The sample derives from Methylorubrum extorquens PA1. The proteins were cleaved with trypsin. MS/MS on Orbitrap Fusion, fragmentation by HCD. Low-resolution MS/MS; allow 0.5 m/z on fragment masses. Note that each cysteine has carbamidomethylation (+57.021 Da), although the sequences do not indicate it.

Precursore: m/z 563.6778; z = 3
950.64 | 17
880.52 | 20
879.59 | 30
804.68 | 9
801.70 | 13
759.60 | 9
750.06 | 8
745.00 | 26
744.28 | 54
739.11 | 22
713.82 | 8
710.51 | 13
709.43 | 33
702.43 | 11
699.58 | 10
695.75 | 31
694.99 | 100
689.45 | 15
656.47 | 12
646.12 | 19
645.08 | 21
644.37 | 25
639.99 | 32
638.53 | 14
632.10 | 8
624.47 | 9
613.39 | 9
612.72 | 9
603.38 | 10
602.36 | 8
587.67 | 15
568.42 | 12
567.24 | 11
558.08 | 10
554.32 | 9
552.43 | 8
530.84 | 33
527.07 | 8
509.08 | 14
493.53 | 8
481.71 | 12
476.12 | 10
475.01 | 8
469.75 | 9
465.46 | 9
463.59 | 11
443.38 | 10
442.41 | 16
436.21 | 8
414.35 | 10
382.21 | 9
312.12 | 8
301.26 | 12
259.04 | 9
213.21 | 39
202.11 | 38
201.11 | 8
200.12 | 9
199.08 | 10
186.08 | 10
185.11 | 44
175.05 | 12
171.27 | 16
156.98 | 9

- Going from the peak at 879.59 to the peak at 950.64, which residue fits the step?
  Delta = 71.05; match: alanine (A) (residue mass 71.04).

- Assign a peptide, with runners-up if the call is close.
  IVVVGASLAGLAAAHALR
Posterior probability: 0.99

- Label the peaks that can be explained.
  175.05  y1
185.11  a2
213.21  b2
476.12  y10^2+
602.36  y13-H2O^2+
638.53  y6
639.99  y14^2+
689.45  y15^2+
709.43  y7
710.51  y7 isotope
739.11  y16^2+
879.59  y9
880.52  y9 isotope
950.64  y10

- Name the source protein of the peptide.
  FAD-dependent oxidoreductase (KEC54_22515, A0AAX3WCD9), residues 8 to 25 (shared; other genes: 1).

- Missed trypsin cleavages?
  None were missed.